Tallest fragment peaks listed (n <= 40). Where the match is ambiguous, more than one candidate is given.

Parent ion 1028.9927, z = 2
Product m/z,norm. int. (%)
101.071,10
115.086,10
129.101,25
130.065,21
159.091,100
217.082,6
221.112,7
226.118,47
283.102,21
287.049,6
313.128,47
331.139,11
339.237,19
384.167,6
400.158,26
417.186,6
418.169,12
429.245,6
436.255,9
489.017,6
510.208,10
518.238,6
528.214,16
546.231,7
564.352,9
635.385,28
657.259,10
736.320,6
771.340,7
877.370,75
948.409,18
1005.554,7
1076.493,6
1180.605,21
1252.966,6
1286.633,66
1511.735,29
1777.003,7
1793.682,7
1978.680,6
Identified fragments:
y2 +TT 221.112
y8 877.370
y9 +A 948.409
y10 +K 1076.493
y12 +PL 1286.633
y14 +PQ 1511.735
b3 +GSW 331.139
b4 +S 418.169
b5 +Q 546.231
b7 +PQ 771.340
b11 1180.605
b3-H2O 313.128
b4-H2O 400.158
b5-H2O 528.214
int. DT 217.082
int. QP 226.118
int. PLK 339.237
int. PQPL 436.255
int. PQPLK 564.352
int. PQPLKA 635.385
int. PC(cam)LNGD 657.259
imm. Q 101.071
imm. W 159.091
Best hit: GSWSQPQPLKAPC(cam)LNGDTT (confidence 90%)
Modifications: carbamidomethylation on C13; Chemical formula: C88H137N25O30S; Precursor mass error: +1.2 ppm; Cleavages seen: 8 of 18; From protein: RAS protein activator like-3 (RASAL3, Q86YV0); Residues: 993-1011; Observed mass: 2055.971 Da; Stretches of unproven order: G1-W3, P6-Q7, P8-L9, P12-D17

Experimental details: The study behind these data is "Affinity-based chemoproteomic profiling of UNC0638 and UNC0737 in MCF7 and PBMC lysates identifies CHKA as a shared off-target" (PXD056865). The sample analysed here came from Homo sapiens. Sample conditions: strain: peripheral blood mononuclear cells; material: whole cell lysate; extract: affinity pull-down on immobilised UNC0965 (biotinylated UNC0638). The enzyme used for digestion was trypsin. Instrument used: Q Exactive. Multiply charged fragments may be listed at their singly charged m/z, since the data were charge-deconvoluted.